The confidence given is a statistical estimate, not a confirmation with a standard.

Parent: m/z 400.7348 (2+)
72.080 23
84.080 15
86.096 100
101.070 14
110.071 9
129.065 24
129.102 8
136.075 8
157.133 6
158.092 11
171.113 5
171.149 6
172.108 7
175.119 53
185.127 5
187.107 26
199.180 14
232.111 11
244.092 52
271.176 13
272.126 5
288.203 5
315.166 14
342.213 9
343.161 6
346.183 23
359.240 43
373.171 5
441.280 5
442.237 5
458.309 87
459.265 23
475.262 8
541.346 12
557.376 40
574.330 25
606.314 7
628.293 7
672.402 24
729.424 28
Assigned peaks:
- immonium V, 72.080
- immonium L/I, 86.096
- y1-NH3, 158.092
- int LG, 171.113
- y1, 175.119
- b2, 244.092
- y2-NH3, 271.176
- y2, 288.203
- a3, 315.166
- b3, 343.161
- y4-NH3, 441.280
- y4, 458.309
- y5, 557.376
Peptide call: ENVLGLR
Certainty: long shot
Close rivals: NLDVALR - long shot; DAGVVLAR - long shot
Precursor neutral mass: 799.455 Da

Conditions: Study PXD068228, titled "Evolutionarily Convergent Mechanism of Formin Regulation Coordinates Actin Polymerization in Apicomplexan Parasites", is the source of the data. This sample is of Toxoplasma gondii ME49 origin. Proteins were subjected to digestion with trypsin. Measured on Orbitrap Eclipse.